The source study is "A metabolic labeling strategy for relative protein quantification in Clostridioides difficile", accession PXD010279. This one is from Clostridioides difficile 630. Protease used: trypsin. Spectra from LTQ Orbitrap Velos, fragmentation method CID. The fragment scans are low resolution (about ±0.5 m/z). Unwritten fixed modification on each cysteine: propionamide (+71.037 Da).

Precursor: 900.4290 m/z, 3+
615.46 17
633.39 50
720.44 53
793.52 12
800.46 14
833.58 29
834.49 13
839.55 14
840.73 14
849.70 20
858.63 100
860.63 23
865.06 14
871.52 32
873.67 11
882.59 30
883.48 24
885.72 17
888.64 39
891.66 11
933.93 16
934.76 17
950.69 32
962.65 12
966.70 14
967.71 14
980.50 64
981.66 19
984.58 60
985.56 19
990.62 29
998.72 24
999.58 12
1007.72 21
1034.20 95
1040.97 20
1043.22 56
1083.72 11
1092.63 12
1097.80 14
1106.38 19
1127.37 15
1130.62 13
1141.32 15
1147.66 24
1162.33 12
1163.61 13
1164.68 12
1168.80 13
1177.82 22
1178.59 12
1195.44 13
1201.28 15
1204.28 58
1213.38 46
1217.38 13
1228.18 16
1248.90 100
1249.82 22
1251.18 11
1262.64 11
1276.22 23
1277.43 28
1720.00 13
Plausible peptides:
  AEVTDVANAIYDGTDAIM[Oxidation]LSGETAAGK | very high
Molecular formula: C113H183N29O45S | Precursor error: +0.3 ppm | Cleavages seen: 18 of 26 | Protein's organism: Clostridioides difficile | Measured neutral mass: 2698.265 Da | Order taken from the database: A1-D5, G13-D15, A16-I17, G21-E22
Fragment annotation: 633.39 is y7, 720.44 is y8, 833.58 is y9, 980.50 is y10, 1164.68 is y12, 858.63 is y17^2+, 950.69 is y19^2+, 1007.72 is y20^2+, 1043.22 is y21^2+, 1092.63 is y22^2+, 615.46 is b6, 800.46 is b8, 871.52 is b9, 984.58 is b10, 1147.66 is b11, 1262.64 is b12, 1720.00 is b17, 860.63 is b17^2+, 933.93 is b18^2+, 990.62 is b19^2+, 1034.20 is b20^2+, 1127.37 is b22^2+, 1177.82 is b23^2+, 1213.38 is b24^2+, 1248.90 is b25^2+, 1277.43 is b26^2+, 998.72 is y20-18^2+, 1083.72 is y22-18^2+, 1130.62 is b11-17, 1168.80 is b23-18^2+, 1204.28 is b24-18^2+, 834.49 is y9 iso1, 981.66 is y10 iso1, 985.56 is b10 iso1